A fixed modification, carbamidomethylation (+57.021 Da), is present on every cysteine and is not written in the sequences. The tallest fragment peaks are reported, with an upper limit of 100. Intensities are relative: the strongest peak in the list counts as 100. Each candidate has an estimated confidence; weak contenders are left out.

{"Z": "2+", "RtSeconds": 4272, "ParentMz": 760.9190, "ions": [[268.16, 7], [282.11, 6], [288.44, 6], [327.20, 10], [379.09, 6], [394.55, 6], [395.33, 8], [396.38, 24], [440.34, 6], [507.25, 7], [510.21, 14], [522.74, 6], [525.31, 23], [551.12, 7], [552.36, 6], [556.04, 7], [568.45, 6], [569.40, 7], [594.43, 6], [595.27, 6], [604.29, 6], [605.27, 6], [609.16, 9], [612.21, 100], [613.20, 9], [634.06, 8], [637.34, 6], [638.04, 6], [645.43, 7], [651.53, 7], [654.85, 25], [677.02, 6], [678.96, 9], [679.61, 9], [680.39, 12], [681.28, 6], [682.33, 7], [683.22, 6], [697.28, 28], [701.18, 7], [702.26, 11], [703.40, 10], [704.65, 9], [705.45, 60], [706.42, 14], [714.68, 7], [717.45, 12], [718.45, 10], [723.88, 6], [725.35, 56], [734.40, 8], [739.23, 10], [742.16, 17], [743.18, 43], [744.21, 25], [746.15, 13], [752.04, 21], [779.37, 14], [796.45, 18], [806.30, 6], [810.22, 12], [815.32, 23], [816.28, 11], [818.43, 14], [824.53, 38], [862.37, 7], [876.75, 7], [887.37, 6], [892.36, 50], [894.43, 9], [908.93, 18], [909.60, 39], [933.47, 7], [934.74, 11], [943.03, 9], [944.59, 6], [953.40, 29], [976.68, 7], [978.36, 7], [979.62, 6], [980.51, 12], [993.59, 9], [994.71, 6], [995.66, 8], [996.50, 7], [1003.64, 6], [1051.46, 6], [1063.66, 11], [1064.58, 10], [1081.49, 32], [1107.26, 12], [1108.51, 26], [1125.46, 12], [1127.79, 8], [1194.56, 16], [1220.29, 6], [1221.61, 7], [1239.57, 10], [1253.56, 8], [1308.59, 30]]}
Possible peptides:
* IVNLQEVLSENEK(+6), high
Modified residues: a heavy SILAC label on K13; Theoretical neutral mass: 1519.8189 Da; Error: +3.0 ppm; Backbone bonds with an ion: 10 of 12; Source protein: Structural maintenance of chromosomes protein 2 (Smc2, Q8CG48); Protein's organism: Mus musculus; Neutral mass: 1519.823 Da; Order not shown by the fragments: I1-V2, E12-K13
Peak identities: y2 282.11, b3 327.20, y3-NH3 379.09, y3 396.38, b4 440.34, y4-H2O 507.25, y4 525.31, b5 568.45, y5 612.21, y5 M+1 613.20, y11²⁺ 654.85, b6-NH3 680.39, b6-NH3 M+1 681.28, b6 697.28, y6 725.35, parent-H2O²⁺ 752.04, b7-NH3 779.37, b7 796.45, y7 824.53, b8 909.60, y8 953.40, b9-NH3 979.62, y9 1081.49, b10-NH3 1108.51, b10 1125.46, y10 1194.56, b11-H2O 1221.61, b11 1239.57, y11 1308.59

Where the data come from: Sample organism: Mus musculus. Sample details: strain: TtT/GF; material: cultured cells; silac mix: vehicle (light) and SB431542 TGFβ receptor I inhibitor (heavy); fraction: fraction 3. Digest: trypsin. The instrument was LTQ Orbitrap. Low-resolution MS/MS; allow 0.5 m/z on fragment masses.